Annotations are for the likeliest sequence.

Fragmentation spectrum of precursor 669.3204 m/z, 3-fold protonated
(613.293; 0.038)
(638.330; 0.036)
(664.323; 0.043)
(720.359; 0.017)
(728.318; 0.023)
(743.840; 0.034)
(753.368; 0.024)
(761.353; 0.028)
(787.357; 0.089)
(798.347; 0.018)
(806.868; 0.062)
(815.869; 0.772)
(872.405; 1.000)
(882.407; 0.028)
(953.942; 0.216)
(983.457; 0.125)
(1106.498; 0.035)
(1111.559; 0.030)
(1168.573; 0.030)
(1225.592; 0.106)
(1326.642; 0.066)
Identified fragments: 638.330 = y6, 753.368 = y7 +D, 882.407 = y8 +E, 983.457 = y9 +T, 1111.559 = y10 +K, 1168.573 = y11 +G, 1225.592 = y12 +G, 1326.642 = y13 +T, 743.840 = y14^2 +C[+57.0215], 787.357 = y15^2 +S, 815.869 = y16^2 +G, 872.405 = y17^2 +I, 953.942 = y18^2 +Y, 806.868 = y16-H2O^2
Candidates:
  VYIGSC[+57.0215]TGGKTEDFMAAAK: 99%
Modifications: carbamidomethylation on C6 | Formula: C86H136N22O29S2 | Precursor error: +5.4 ppm | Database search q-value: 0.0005 | Order not fixed by the main ion series: F14-K19

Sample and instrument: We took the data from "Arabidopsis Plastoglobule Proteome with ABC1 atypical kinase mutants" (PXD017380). Source organism: Arabidopsis thaliana. Digestion: trypsin. Instrument for these spectra: Q Exactive.